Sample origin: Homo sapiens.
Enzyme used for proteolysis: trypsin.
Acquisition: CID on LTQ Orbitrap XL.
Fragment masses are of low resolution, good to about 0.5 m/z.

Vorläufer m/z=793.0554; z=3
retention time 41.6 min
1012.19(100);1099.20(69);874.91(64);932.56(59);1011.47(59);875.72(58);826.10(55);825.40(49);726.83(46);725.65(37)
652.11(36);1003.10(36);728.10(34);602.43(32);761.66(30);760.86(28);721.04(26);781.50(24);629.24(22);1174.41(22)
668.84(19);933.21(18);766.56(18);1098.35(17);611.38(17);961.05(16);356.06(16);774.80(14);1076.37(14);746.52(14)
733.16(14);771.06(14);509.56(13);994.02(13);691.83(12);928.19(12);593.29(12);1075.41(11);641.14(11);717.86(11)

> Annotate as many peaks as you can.
ion	m/z
b17++	874.91
b18++	932.56
b20++	1011.47
b16++	825.40
b14++	725.65
b13++	652.11
y6	728.10
b12++	602.43
b15++	760.86
y5	629.24
y10	1174.41
b21++	1098.35
b19++	961.05
y2	356.06
b10++	509.56
y8	928.19
b12-H2O++	593.29
y9	1075.41
b19+++	641.14

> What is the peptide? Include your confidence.
LAGKPTHVNVSVVM[Oxidation]AEVDGTC[Propionamide]Y (prob. 90%)